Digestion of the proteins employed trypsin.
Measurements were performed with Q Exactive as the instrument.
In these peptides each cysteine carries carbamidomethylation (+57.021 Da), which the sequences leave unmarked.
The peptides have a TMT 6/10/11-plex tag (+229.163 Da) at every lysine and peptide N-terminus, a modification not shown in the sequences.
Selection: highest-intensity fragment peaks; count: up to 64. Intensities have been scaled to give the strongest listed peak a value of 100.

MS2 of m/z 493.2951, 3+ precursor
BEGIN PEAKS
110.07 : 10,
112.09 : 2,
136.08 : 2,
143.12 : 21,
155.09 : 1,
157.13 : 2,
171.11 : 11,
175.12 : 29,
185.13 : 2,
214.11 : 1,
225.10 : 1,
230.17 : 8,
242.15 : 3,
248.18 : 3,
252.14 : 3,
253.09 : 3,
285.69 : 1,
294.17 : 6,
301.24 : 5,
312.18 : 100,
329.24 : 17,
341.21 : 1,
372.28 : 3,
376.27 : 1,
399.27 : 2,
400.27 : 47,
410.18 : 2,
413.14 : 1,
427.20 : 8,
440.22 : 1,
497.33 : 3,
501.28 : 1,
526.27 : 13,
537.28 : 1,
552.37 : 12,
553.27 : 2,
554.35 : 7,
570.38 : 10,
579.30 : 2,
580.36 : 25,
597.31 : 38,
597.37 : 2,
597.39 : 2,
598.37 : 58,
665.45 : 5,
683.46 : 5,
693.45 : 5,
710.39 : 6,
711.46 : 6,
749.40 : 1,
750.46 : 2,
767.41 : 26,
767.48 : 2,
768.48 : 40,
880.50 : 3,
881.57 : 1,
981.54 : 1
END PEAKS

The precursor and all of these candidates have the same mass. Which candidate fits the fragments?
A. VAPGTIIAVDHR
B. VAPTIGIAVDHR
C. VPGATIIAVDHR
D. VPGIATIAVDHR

B - VAPTIGIAVDHR.

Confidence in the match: near certain, 99%
Fragment annotation: immonium H 110.07 | immonium R-NH3 112.09 | int IG-CO 143.12 | int IA-CO 157.13 | int IG 171.11 | y1+ 175.12 | int IA 185.13 | y3++ 214.11 | int DH-CO 225.10 | tag ion 230.17 | int GIA 242.15 | int DH 253.09 | y2-H2O+ 294.17 | a1+ 301.24 | y2+ 312.18 | b1+ 329.24 | int GIAV 341.21 | a2+ 372.28 | b2+ 400.27 | y3-NH3+ 410.18 | y3+ 427.20 | b3+ 497.33 | y4+ 526.27 | a4+ 570.38 | y5-H2O+ 579.30 | b4-H2O+ 580.36 | y5+ 597.31 | b4+ 598.37 | a5+ 683.46 | b5-H2O+ 693.45 | y6+ 710.39 | b5+ 711.46 | y7-H2O+ 749.40 | b6-H2O+ 750.46 | y7+ 767.41 | b6+ 768.48 | y8+ 880.50 | b7+ 881.57 | y9+ 981.54